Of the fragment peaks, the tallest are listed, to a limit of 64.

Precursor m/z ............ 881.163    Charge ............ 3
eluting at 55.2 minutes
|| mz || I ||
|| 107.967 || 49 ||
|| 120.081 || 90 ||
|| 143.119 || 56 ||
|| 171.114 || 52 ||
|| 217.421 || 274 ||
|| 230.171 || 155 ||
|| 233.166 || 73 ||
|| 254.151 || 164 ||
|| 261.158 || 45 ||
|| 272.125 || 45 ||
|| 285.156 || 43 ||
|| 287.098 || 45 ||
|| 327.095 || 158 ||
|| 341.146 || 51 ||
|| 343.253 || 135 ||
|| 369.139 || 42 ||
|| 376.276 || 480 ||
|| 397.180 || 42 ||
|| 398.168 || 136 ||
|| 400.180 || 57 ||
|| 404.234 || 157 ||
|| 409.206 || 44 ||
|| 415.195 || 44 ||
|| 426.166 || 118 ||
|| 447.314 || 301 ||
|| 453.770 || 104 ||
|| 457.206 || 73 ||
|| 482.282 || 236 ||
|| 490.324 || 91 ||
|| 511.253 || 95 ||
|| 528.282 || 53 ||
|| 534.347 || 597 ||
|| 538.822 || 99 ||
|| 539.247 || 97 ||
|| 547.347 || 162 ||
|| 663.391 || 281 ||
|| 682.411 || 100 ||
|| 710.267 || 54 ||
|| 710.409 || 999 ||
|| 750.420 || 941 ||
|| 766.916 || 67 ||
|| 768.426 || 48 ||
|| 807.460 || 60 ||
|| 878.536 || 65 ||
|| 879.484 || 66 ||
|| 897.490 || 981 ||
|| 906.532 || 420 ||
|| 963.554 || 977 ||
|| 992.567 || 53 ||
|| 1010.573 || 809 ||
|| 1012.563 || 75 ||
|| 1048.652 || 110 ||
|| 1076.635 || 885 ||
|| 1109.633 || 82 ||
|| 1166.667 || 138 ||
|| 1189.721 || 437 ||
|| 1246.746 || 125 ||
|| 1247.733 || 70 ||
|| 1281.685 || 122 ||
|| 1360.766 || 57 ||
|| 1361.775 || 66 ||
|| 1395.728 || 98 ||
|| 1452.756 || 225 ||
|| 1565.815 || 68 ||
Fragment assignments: 120.081: imm(F), 143.119: int. GI-CO, 171.114: int. GI, 230.171: intact tag, 233.166: int. LF-CO, 254.151: int. PVG, 261.158: int. LF, 272.125: int. N[Deamidated]GV, 285.156: int. IGN, 287.098: int. GNN[Deamidated], 343.253: b1, 376.276: y1, 400.180: int. IGNN[Deamidated], 447.314: y2, 490.324: b2, 534.347: y3, 547.347: b3, 663.391: y4, 682.411: a4, 710.409: b4, 750.420: y5, 807.460: b5, 878.536: a6, 879.484: y6-H2O, 897.490: y6, 906.532: b6, 963.554: b7, 992.567: y7-H2O, 1010.573: y7, 1076.635: b8, 1109.633: y8, 1166.667: y9, 1189.721: b9, 1246.746: b10, 1281.685: y10, 1395.728: y11, 1452.756: y12
Likeliest peptide: [TMT6plex]-IFGYPVGIIGNN[Deamidated]GVLFSESAK[TMT6plex]
Confidence: 90%
Could also be: [TMT6plex]-IFGYPVGIIGN[Deamidated]NGVLFSESAK[TMT6plex] [10%]
The peaks do not settle the modification site.
Modified residues: a TMT 6/10/11-plex tag on the N-terminus, deamidation on N12 and a TMT 6/10/11-plex tag on K21
Calculated monoisotopic mass: 2640.4569 Da

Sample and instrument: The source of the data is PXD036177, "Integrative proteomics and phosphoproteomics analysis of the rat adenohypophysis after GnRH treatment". Sample source (organism): Rattus norvegicus. Digestion enzyme: trypsin. The instrument was Q Exactive HF, and the fragmentation method was HCD.